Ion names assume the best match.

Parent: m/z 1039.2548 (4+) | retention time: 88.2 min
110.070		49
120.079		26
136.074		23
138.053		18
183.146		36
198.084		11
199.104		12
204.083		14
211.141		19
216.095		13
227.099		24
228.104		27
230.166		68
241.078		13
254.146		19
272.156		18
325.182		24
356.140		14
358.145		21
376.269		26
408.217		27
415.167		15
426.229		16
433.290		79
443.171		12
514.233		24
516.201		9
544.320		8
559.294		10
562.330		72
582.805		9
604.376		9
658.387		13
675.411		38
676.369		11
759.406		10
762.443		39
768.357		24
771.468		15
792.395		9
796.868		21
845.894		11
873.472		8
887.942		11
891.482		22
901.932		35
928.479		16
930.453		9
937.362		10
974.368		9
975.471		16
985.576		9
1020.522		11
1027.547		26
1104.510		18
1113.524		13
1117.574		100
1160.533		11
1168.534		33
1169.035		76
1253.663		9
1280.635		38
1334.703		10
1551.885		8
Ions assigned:
* 376.269 = y1
* 433.290 = y2
* 562.330 = y3
* 675.411 = y4
* 762.443 = y5
* 891.482 = y6
* 1020.522 = y7
* 1117.574 = y8
* 559.294 = y8 2+
* 1280.635 = y9
* 358.145 = b3
* 415.167 = b4
* 514.233 = b5
* 974.368 = b9
* 768.357 = b12 2+
* 796.868 = b13 2+
* 901.932 = b15 2+
* 975.471 = b16 2+
* 1104.510 = b18 2+
* 1168.534 = b19 2+
* 1160.533 = b29 3+
* 544.320 = y3-H2O
* 658.387 = y4-NH3
* 873.472 = y6-H2O
* 183.146 = internal-PI-CO
* 198.084 = internal-NT-H2O
* 199.104 = internal-PE-CO
* 211.141 = internal-PI
* 216.095 = internal-NT
* 227.099 = internal-PE
* 325.182 = internal-PIN
* 356.140 = internal-PEE
* 426.229 = internal-PINT
* 443.171 = internal-PEES
* 110.070 = Imm-H
* 120.079 = Imm-F
* 136.074 = Imm-Y
* 230.166 = intact tag
* 1169.035 = b19 2+ iso1
Peptide: YGHGVSEEDK(tmt)GFGPIFEEQPINTIYPEESLEGK(tmt)
Chance of being right: 0.99
Explained intensity: 77%
Bond coverage: 19 of 32
Precursor neutral mass: 4152.990 Da
Residues the ladder does not order: Y1-H3, S6-D9, K10-F12, P14-I15, P20-I24

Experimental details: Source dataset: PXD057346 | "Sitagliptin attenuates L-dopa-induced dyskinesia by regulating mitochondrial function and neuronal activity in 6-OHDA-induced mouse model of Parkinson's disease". Species: Mus musculus. Conditions of this sample: run type: fraction series; material: striatum; mixed conditions: vehicle + L-dopa and sitagliptin + L-dopa; fraction: fraction 07. The proteins had been digested by trypsin. Instrument and fragmentation method: Orbitrap Exploris 240, HCD.